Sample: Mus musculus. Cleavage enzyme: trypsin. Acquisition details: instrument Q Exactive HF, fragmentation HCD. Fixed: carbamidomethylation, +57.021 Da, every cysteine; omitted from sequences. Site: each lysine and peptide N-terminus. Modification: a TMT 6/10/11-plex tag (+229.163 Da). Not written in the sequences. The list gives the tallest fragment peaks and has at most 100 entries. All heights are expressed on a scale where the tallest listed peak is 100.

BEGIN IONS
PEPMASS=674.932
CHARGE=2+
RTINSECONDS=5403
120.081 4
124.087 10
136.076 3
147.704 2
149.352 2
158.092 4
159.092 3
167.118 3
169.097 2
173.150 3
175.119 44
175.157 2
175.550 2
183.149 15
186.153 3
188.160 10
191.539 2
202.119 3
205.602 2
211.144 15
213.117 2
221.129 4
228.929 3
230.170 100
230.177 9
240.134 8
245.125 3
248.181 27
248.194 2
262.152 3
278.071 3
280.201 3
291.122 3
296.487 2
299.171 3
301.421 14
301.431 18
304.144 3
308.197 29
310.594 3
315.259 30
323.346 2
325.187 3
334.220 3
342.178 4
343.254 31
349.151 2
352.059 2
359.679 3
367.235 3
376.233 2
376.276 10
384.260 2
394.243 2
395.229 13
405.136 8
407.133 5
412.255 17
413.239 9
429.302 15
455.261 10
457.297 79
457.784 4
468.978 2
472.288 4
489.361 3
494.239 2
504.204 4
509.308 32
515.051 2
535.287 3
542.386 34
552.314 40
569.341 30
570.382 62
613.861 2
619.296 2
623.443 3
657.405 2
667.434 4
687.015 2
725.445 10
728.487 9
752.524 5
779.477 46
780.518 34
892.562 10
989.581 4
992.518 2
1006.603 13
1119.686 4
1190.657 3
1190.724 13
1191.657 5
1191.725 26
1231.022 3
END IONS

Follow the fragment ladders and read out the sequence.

At charge 2+, a precursor m/z of 674.932 gives a neutral mass of 1347.849 Da.

Reading from the C-terminal end, the y series starts at water plus a proton (19.018):
y1 175.119: +156.101 = R
y2 262.152: +87.033 = S
y4 472.288: +210.136 = a gap, perhaps L/I + P
y5 569.341: +97.053 = P
y7 779.477: +210.136 = a gap, perhaps L/I + P
y8 892.562: +113.085 = L/I
y9 1006.603: +114.041 = N
From the end of the y ladder to the whole peptide (MH+): 342.25 = L/I with the terminal +229.16

From the N-terminus, the b series, with one proton (1.007) as its origin:
b1 343.254: +342.247 = L/I with the terminal +229.16
b2 457.297: +114.043 = N
b3 570.382: +113.085 = L/I
b4 667.434: +97.052 = P
b5 780.518: +113.084 = L/I

Putting the steps together: LNLPLP<gap 210.136>SR. This is not a full sequence. L stands for leucine or isoleucine, which have the same mass.

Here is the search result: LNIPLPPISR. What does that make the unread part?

210.136: PI, 210.137 by calculation
The whole peptide comes to 1347.844 Da, against 1347.849 measured.

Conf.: almost certain, 99%
Identified fragments: y_1-NH3 (158.092) | y_1 (175.119) | IP-CO internal (183.149) | IP internal (211.144) | tag ion (230.170) | y_2-NH3 (245.125) | y_2 (262.152) | PLP internal (308.197) | a_1 (315.259) | NIP internal (325.187) | b_1 (343.254) | PPIS internal (395.229) | a_2 (429.302) | y_4-NH3 (455.261) | b_2 (457.297) | y_4 (472.288) | a_3 (542.386) | y_5-NH3 (552.314) | y_5 (569.341) | b_3 (570.382) | b_4 (667.434) | a_5 (752.524) | y_7 (779.477) | b_5 (780.518) | y_8 (892.562) | y_9-NH3 (989.581) | y_9 (1006.603)